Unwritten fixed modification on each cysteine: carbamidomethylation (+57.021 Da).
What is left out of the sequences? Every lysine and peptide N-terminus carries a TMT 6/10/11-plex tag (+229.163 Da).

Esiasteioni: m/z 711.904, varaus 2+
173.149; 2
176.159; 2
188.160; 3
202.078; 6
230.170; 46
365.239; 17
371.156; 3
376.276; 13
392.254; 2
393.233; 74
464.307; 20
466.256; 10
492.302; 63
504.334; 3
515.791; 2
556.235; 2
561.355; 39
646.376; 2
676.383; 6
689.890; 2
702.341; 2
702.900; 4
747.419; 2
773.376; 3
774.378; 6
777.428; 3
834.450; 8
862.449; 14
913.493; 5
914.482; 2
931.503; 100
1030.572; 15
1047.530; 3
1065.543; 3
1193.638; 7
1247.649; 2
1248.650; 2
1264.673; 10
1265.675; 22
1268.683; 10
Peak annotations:
376.276	y1
504.334	y2
561.355	y3
676.383	y4
777.428	y5
834.450	y6
931.503	y7
466.256	y7^2+
1030.572	y8
515.791	y8^2+
393.233	b1
492.302	b2
646.376	b4
747.419	b5
862.449	b6
1047.530	b8
913.493	y7-H2O
914.482	y7-NH3
365.239	a1
464.307	a2
702.900	precursor-H2O^2+
371.156	internal-PGTD
556.235	internal-PGTDGQ
230.170	intact tag
Putative peptide: YVPGTDGQK (99%)
Formula: C58[13C]8H105N13[15N]2O19 | Explained intensity: 85% | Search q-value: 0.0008 | Precursor neutral mass: 1421.793 Da | Order not fixed by the main ion series: none

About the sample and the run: Organism: Chryseobacterium sp. P567. Conditions of this sample: strain: WX1; material: cells; time: 24 h; medium: doxycycline degradation medium. Enzyme: trypsin. Acquired on Orbitrap Exploris 480 with HCD.